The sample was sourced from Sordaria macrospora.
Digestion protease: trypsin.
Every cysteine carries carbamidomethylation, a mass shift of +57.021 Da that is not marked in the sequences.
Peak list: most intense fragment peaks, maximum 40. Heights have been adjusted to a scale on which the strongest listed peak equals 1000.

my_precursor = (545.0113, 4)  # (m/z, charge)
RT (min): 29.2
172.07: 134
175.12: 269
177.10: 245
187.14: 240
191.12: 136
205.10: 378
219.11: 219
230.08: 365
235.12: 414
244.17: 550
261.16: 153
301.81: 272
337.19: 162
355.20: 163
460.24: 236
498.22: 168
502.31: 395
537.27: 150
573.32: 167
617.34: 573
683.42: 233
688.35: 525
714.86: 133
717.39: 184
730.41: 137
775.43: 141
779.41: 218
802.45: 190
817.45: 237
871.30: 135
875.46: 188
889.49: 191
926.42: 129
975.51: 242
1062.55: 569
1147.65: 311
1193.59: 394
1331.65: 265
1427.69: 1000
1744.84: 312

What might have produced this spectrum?
FGGGNAM[+15.9949]VPHMSGTSLDAQKR (prob. 95%)

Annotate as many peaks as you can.
internal-GN 172.07, y1 175.12, a2 177.10, b2 205.10, internal-PH 235.12, y4 502.31, y5 617.34, y6 730.41, y7 817.45, y9 975.51, y10 1062.55, y11 1193.59, y13 1427.69, y16 1744.84

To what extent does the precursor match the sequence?
We calculate m/z 545.0111, so the error is +0.3 ppm.

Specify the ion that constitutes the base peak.
The signal at m/z 1427.69 is annotated y13: the last 13 residues (PHMSGTSLDAQKR), charge 1+.

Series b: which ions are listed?
b2.